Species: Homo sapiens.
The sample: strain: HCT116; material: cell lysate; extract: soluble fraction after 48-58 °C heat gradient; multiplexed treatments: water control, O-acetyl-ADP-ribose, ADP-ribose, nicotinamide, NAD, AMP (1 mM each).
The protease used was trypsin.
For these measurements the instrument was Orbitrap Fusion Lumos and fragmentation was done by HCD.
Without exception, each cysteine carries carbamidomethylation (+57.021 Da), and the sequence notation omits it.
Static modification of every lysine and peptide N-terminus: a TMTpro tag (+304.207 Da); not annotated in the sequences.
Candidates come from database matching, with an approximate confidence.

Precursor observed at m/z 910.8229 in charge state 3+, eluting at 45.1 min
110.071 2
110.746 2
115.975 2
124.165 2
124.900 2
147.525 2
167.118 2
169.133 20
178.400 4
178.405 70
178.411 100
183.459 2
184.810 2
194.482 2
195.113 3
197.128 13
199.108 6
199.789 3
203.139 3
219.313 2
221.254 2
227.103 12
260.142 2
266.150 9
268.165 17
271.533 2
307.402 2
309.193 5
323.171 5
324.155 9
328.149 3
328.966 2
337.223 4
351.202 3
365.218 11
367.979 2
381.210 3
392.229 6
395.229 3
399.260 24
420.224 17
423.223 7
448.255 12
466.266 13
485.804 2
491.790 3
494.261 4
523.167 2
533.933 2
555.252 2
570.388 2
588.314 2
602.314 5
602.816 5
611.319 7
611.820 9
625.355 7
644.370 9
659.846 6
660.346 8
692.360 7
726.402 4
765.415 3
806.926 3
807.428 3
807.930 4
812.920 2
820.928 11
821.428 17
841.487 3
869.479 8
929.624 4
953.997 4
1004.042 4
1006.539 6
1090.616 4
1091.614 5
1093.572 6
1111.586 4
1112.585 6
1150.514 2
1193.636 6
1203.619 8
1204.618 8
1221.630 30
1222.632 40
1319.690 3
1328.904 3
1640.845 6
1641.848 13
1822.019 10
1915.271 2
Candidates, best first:
- GGPQPQHSQPPPQPPAVTPEPVAL, 0.90
Formula: C117[13C]7H193N31[15N]2O36; Precursor mass error: +0.3 ppm; Intensity explained: 47%; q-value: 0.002; Species: Homo sapiens; Measured neutral mass: 2729.447 Da; Residues the ladder does not order: G1-Q4, P5-Q6, P11-Q13, P14-V17, P19-E20, P21-V22, A23-L24
Peak annotations: 203.139 [y(2) +AL], 399.260 [y(4) +PV], 625.355 [y(6) +PE], 726.402 [y(7) +T], 1090.616 [y(11)], 644.370 [b(4)], 869.479 [b(6) +PQ], 1006.539 [b(7) +H], 1093.572 [b(8) +S], 1221.630 [b(9) +Q], 611.319 [b(9)²⁺], 659.846 [b(10)²⁺ +P], 1640.845 [b(13) +PPQ], 820.928 [b(13)²⁺], 1203.619 [b(9)-H2O], 602.314 [b(9)-H2O²⁺], 841.487 [a(6)], 1193.636 [a(9)], 266.150 [int(PPA)], 268.165 [int(PAV)], 323.171 [int(PQP)], 324.155 [int(PEP)], 328.149 [int(TPE)], 365.218 [int(PPAV)], 420.224 [int(QPPP)], 423.223 [int(PEPV)], 466.266 [int(PPAVT)], 494.261 [int(PEPVA)], 588.314 [int(PPQPPA)], 110.071 [immonium H], 602.816 [b(9)-H2O²⁺ M+1], 611.820 [b(9)²⁺ M+1], 660.346 [b(10)²⁺ M+1], 821.428 [b(13)²⁺ M+1], 1091.614 [y(11) M+1], 1204.618 [b(9)-H2O M+1], 1222.632 [b(9) M+1]